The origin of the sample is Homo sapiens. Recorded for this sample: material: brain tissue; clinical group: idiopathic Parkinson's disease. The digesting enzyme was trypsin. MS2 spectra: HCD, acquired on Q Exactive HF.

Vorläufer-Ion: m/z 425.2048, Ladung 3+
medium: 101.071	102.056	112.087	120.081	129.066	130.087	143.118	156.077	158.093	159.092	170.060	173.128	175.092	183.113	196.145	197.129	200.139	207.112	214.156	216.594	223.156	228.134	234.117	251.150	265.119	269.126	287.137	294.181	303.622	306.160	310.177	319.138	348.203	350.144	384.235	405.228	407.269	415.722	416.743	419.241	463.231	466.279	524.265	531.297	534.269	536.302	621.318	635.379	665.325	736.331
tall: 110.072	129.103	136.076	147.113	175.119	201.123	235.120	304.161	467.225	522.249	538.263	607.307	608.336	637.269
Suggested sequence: DPHLACVAYER 99%
Modified residues: none; Molecular formula: C55H84N16O17S; Explained intensity: 52%; Bonds covered: 8 of 10; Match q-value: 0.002; Observed mass: 1272.593 Da; Order taken from the database: D1-H3
Explained peaks: 538.263 [y4], 467.225 [y3], 175.119 [y1], 136.076 [Y immonium], 110.072 [H immonium], 304.161 [y2], 522.249 [internal-PHLAC], 637.269 [b6], 235.120 [internal-PH], 534.269 [b5], 251.150 [internal-HL], 350.144 [b3], 621.318 [internal-PHLACV], 463.231 [b4], 419.241 [internal-PHLA], 112.087 [R-17 immonium], 348.203 [internal-PHL], 223.156 [internal-HL-28], 102.056 [E immonium], 319.138 [b6^2], 287.137 [y2-17], 158.093 [y1-17], 234.117 [y3^2]